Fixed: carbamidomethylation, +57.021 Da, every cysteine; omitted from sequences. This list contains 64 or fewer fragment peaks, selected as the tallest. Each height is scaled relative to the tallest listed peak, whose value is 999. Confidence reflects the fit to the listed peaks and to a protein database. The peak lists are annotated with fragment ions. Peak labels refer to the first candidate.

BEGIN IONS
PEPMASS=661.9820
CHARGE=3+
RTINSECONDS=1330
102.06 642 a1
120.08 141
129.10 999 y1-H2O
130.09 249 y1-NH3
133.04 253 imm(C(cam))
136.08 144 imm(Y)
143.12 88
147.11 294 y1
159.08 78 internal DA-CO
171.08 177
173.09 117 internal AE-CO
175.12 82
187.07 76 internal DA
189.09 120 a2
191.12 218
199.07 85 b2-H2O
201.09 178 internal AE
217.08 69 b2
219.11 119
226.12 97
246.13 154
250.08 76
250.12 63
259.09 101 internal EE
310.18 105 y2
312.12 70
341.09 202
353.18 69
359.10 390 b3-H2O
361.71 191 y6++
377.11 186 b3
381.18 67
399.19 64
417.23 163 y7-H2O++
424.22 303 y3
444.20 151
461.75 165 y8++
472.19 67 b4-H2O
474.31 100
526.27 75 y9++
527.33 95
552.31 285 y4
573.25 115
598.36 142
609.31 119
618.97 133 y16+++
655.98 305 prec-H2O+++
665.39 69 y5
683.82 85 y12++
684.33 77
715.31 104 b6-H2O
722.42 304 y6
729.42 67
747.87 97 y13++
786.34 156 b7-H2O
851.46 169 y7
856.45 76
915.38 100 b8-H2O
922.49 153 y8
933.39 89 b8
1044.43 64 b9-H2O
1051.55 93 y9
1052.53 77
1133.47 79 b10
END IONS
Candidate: ESCIKDAEEAEGIKNYK [high, 99%]
PTMs: only the fixed ones | Chemical formula: C83H134N22O32S | Theoretical neutral mass: 1982.9255 Da | Share of listed intensity explained: 73% | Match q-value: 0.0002

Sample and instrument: This one is from Salmo salar. Conditions of this sample: material: blood serum. Protease for the digest: trypsin. Mass spectrometer: Q Exactive. Fragmentation method: HCD.